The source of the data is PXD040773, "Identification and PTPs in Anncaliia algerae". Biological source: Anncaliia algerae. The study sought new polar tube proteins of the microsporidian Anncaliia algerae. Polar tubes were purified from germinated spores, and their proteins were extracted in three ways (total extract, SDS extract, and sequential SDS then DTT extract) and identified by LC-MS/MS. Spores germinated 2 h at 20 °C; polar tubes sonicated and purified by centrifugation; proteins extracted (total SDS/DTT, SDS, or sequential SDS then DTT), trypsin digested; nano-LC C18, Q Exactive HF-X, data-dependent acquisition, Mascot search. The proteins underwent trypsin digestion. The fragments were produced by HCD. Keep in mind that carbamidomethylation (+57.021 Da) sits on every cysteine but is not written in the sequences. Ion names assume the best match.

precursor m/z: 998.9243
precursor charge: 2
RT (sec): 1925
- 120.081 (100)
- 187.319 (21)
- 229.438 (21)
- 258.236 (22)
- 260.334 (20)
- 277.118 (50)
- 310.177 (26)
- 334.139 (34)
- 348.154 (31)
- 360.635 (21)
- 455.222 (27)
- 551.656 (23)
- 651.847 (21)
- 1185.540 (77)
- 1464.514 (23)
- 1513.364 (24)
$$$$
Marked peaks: 120.081 [imm. F]; 277.118 [int FE]; 310.177 [y2]; 334.139 [b3]; 348.154 [int AFE]; 1185.540 [y10]
Putative IDs:
- DAFEAYDPDQTGYVDYK, probability 60%
- another sequence or form, probability 40%
Observed mass: 1995.834 Da